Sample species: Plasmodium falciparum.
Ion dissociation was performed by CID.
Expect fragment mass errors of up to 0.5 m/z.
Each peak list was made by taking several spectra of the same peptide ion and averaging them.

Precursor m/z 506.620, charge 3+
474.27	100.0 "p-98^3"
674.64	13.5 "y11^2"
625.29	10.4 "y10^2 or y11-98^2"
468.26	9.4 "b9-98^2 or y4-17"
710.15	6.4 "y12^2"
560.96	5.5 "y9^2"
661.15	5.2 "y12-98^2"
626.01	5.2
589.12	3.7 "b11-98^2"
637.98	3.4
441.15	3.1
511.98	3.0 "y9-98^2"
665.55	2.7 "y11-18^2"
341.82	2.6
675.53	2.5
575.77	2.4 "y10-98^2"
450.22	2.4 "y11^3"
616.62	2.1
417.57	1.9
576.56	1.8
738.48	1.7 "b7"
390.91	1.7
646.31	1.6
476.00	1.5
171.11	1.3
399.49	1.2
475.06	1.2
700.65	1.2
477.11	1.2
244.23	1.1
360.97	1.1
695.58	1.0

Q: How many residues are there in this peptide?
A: Residue count: 13.

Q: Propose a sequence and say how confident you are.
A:
1. VAVKPKDS(ph)KQLPK (secure)